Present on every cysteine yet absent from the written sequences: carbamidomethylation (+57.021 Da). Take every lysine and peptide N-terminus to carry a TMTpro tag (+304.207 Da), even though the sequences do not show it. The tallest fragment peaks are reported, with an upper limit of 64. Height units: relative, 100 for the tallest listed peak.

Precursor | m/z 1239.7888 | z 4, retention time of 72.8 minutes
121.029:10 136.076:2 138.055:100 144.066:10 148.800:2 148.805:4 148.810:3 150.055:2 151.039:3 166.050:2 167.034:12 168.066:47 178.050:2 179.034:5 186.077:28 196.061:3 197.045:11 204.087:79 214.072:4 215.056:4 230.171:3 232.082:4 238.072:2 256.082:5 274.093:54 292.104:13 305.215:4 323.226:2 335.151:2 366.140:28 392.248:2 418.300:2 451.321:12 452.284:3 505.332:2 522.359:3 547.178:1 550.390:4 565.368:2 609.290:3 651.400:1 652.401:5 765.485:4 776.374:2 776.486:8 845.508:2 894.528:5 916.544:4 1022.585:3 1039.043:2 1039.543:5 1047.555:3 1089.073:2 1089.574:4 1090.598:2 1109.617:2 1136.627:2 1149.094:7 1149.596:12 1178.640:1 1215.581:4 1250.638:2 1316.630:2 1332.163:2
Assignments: 335.151 y2 +CR | 776.374 y6 | 1215.581 y10 | 1316.630 y11 +T | 452.284 b1 +F | 565.368 b2 +L | 138.055 HexNAc fragment | 144.066 HexNAc fragment | 168.066 HexNAc-2H2O | 186.077 HexNAc-H2O | 204.087 HexNAc | 274.093 NeuAc-H2O | 292.104 NeuAc | 366.140 HexHexNAc | 1047.555 Y0++ | 1149.094 Y1++ | 1250.638 Y2++ | 305.215 tag ion | 1149.596 Y1++ iso1
Best match: FLNVTPNVEVNVECR carrying about 2862 Da of N-glycan of unsettled composition
Probability: 90%

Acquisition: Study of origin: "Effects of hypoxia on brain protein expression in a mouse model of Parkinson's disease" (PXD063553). Organism: Mus musculus. Experimental condition: strain: C57BL/6J; material: substantia nigra; extract: phosphopeptide enrichment (Fe-NTA); method: TMTpro multiplex, Orbitrap LC-MS/MS; mixed conditions: alpha-synuclein monomer or preformed fibril injection, normoxia (21% oxygen) or hypoxia (11% oxygen). The digest was prepared with trypsin. Fragmented using HCD.